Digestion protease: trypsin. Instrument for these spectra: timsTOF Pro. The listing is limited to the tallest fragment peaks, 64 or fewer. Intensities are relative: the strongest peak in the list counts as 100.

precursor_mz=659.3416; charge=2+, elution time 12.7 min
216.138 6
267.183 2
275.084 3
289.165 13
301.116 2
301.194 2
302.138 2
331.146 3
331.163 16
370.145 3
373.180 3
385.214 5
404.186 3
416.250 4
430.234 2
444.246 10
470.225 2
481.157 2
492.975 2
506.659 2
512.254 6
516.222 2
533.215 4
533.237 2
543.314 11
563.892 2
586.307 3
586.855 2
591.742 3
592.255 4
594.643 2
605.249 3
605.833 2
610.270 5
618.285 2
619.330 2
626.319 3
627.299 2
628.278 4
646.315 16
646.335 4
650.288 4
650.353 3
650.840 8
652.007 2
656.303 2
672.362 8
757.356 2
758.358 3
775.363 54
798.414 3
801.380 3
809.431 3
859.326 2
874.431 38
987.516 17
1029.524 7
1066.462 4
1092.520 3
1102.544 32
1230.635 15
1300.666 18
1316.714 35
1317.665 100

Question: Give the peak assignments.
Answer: y_2 289.165 | y_3 404.186 | y_4 533.237 | y_5 646.315 | y_6 775.363 | y_7 874.431 | y_8 987.516 | y_9 1102.544 | y_10 1230.635 | b_2 216.138 | b_3 331.163 | b_4 444.246 | b_5 543.314 | b_6 672.362 | b_9 1029.524 | y_6-H2O 757.356 | a_4 416.250 | precursor 1317.665

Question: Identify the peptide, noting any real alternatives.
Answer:
- SKDIVELEDNR - very high

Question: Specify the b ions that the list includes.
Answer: b2, b3, b4, b5, b6 and b9.

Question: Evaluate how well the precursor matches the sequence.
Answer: That is an error of +8.7 ppm, since the calculated m/z is 659.3359.

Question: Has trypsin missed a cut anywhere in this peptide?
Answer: 1 missed, following K2.

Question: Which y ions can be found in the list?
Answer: y2, y3, y4, y5, y6, y7, y8, y9 and y10.